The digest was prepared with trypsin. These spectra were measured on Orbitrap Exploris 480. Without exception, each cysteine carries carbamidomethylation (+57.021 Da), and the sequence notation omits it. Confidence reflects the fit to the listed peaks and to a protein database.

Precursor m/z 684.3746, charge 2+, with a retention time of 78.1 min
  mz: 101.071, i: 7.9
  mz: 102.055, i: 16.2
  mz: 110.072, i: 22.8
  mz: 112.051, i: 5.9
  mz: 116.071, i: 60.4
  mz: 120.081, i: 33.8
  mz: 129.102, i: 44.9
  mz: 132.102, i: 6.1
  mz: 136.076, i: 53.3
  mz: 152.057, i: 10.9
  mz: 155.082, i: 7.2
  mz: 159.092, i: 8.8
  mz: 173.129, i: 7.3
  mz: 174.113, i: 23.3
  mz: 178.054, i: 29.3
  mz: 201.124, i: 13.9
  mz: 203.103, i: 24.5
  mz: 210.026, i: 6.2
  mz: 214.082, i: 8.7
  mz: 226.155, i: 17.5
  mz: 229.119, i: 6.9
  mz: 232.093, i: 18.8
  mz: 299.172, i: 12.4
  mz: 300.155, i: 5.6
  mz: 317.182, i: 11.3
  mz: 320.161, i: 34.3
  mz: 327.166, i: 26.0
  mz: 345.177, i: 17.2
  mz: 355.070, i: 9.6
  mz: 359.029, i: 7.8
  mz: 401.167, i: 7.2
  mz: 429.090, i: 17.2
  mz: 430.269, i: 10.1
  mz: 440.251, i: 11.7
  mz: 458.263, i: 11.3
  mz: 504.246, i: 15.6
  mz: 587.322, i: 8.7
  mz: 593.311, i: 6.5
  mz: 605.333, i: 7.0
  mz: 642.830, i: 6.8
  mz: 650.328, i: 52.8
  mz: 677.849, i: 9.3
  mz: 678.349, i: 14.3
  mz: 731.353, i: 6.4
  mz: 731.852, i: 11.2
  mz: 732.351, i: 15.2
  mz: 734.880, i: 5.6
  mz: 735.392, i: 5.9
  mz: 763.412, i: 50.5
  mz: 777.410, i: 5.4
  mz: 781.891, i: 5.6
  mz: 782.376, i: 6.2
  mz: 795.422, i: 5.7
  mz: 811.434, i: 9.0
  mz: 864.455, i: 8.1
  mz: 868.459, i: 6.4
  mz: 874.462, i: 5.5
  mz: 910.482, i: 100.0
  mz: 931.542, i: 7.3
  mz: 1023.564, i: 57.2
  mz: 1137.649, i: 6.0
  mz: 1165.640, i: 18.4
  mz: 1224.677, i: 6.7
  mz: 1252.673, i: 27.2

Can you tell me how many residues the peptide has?
The peptide has 13 residues.

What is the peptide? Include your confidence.
SGSILFLGRFSSP (firm, 99%)

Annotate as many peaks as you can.
  116.07 y1+
  120.08 immonium F
  173.13 internal SI-CO
  201.12 internal SI
  203.10 y2+
  214.08 b3-H2O+
  232.09 b3+
  317.18 a4+
  327.17 b4-H2O+
  345.18 b4+
  430.27 a5+
  440.25 b5-H2O+
  458.26 b5+
  587.32 b6-H2O+
  593.31 y5+
  605.33 b6+
  650.33 y6+
  763.41 y7+
  910.48 y8+
  931.54 b9+
  1023.56 y9+
  1137.65 a11+
  1165.64 b11+
  1224.68 a12+
  1252.67 b12+

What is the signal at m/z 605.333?
You are looking at b6+ at m/z 605.333, which corresponds to the first 6 residues (SGSILF), charge 1+.

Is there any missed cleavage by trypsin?
No cut occurred after R9, so the count is 1.